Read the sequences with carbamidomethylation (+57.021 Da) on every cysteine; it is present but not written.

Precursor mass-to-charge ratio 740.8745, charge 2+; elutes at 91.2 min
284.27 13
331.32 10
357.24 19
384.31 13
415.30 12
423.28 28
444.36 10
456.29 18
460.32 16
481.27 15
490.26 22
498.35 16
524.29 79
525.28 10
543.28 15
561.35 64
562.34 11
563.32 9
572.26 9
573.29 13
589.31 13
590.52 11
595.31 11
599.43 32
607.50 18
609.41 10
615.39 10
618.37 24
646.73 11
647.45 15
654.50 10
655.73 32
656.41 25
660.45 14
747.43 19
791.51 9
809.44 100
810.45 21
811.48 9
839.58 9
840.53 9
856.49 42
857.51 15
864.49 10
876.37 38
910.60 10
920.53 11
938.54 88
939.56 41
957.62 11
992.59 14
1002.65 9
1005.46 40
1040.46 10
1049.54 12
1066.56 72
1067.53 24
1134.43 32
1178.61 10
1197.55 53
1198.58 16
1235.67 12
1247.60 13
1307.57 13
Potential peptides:
* VAIMQEALTTM[Oxidation]EK (prob. 99%)
Theoretical neutral mass: 1479.7313 Da | Backbone bonds with an ion: 8 of 12 | Protein's organism: Bdellovibrio bacteriovorus | Residues whose order the peaks leave open: V1-A2, A7-L8, M11-K13
Fragment assignments: 284.27: b3; 415.30: b4; 423.28: y3; 524.29: y4; 543.28: b5; 599.43: y10++; 655.73: y11++; 809.44: y7; 810.45: y7 M+1; 839.58: b8-NH3; 856.49: b8; 857.51: b8 M+1; 920.53: y8-H2O; 938.54: y8; 939.56: y8 M+1; 957.62: b9; 1049.54: y9-NH3; 1066.56: y9; 1067.53: y9 M+1; 1197.55: y10; 1198.58: y10 M+1

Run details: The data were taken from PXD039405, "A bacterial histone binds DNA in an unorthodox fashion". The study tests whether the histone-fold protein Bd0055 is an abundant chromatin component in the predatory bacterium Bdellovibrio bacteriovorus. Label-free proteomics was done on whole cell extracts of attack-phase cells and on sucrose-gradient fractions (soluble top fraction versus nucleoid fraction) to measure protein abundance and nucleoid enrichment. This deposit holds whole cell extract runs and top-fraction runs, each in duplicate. Experimental condition: organism: Bdellovibrio bacteriovorus; material: cells; extract: sucrose gradient top fraction (soluble cytosolic proteins); method: LTQ Orbitrap Velos, CID, 120 min stepped gradient. Proteolytic enzyme: trypsin. The method of fragmentation was CID. MS2 resolution: low (0.5 m/z tolerance).